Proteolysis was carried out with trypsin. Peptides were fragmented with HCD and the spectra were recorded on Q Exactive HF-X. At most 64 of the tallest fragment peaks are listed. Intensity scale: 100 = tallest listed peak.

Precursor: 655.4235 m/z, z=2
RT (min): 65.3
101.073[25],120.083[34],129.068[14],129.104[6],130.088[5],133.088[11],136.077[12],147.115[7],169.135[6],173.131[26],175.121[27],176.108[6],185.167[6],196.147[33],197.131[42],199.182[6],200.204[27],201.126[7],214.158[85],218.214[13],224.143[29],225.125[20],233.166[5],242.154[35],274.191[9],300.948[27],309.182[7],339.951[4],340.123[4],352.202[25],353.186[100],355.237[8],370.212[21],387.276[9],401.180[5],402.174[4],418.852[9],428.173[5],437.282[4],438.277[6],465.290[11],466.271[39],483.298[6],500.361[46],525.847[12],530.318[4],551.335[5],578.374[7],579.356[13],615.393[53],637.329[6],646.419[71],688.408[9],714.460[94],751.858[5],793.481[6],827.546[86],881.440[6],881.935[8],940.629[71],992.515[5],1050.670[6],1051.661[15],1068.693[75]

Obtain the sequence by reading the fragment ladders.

The precursor has m/z 655.4235 and charge 2+, which gives a neutral mass of 1308.832 Da.

The y ions, taken from the C-terminus, build up from water plus a proton (19.018):
y1 175.121: +156.103 = R
y2 274.191: +99.070 = V
y3 387.276: +113.085 = L/I
y4 500.361: +113.085 = L/I
y5 615.393: +115.032 = D
y6 714.460: +99.067 = V
y7 827.546: +113.086 = L/I
y8 940.629: +113.083 = L/I
y9 1068.693: +128.064 = Q
Intact peptide (MH+) less the final y ion: 241.15 = a gap that fits L/I + Q (order open)

b series read N-terminus first; origin at a proton (1.007):
b2 242.154: +241.147 = a gap that fits L/I + Q (order open)
b3 370.212: +128.058 = Q
b4 483.298: +113.086 = L/I

Result: <gap 241.147>QLLVDLLVR, incomplete where a mass is shown. L stands for leucine or isoleucine, which have the same mass.

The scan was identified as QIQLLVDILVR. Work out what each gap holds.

Gap 241.147 -> QI (241.143)
The whole peptide comes to 1308.813 Da, against 1308.832 measured.

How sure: firm
Peaks accounted for: a1 at 101.073, y1 at 175.121, a2 at 214.158, b2-H2O at 224.143, b2-NH3 at 225.125, b2 at 242.154, y2 at 274.191, b3-H2O at 352.202, b3-NH3 at 353.186, internal-IQL at 355.237, b3 at 370.212, y3 at 387.276, b4-H2O at 465.290, b4-NH3 at 466.271, b4 at 483.298, y4 at 500.361, y9-H2O 2+ at 525.847, b5-H2O at 578.374, b5-NH3 at 579.356, y5 at 615.393, precursor-H2O 2+ at 646.419, y6 at 714.460, y7 at 827.546, y8 at 940.629, y9-NH3 at 1051.661, y9 at 1068.693